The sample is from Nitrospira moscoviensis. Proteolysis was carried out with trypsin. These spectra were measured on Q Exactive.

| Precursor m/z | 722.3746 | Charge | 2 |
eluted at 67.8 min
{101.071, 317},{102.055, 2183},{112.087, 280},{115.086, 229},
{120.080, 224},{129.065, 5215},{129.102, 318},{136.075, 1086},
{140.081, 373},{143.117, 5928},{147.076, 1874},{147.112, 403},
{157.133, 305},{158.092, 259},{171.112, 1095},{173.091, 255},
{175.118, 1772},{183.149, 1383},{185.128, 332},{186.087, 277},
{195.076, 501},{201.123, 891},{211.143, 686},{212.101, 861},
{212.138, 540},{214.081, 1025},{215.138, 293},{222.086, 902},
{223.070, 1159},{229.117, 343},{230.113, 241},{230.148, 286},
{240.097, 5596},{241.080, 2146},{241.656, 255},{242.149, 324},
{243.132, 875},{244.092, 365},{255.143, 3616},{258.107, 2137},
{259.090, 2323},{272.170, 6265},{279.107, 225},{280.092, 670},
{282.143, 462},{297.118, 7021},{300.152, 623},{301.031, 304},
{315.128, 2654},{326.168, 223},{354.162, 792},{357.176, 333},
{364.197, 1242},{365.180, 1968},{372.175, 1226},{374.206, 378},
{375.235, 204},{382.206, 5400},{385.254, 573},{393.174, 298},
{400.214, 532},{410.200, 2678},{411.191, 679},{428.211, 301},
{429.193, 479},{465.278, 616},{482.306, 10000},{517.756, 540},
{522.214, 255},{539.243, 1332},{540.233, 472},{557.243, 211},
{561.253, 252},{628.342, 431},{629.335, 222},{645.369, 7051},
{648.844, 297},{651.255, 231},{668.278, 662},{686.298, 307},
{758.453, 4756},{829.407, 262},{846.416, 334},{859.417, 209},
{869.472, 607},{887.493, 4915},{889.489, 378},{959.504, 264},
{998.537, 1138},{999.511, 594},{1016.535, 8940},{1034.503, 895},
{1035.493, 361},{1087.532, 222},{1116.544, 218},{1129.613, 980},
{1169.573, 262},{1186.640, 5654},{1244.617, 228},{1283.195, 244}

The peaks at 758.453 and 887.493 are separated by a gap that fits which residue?
The match is glutamate (E): gap 129.040, residue mass 129.043.

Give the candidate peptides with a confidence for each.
{"EQGIEELYPIPR": "99%"}

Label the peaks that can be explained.
101.071 is Imm-Q | 102.055 is a1 | 112.087 is Imm-R-NH3 | 136.075 is Imm-Y | 143.117 is internal GI-CO | 158.092 is y1-NH3 | 171.112 is internal GI | 175.118 is y1 | 183.149 is internal PI-CO | 186.087 is internal QG | 211.143 is internal PI | 215.138 is internal IE-CO | 230.113 is a2 | 240.097 is b2-H2O | 241.080 is b2-NH3 | 243.132 is internal IE | 255.143 is y2-NH3 | 258.107 is b2 | 259.090 is internal EE | 272.170 is y2 | 282.143 is internal GIE-H2O | 297.118 is b3-H2O | 300.152 is internal GIE | 315.128 is b3 | 354.162 is internal IEE-H2O | 372.175 is internal IEE | 374.206 is internal LYP | 385.254 is y3 | 400.214 is a4 | 410.200 is b4-H2O | 428.211 is b4 | 429.193 is internal GIEE | 465.278 is y4-NH3 | 482.306 is y4 | 539.243 is b5-H2O | 628.342 is y5-NH3 | 645.369 is y5 | 648.844 is y11-H2O^2 | 686.298 is b6 | 758.453 is y6 | 887.493 is y7 | 999.511 is y8-NH3 | 1016.535 is y8 | 1129.613 is y9 | 1186.640 is y10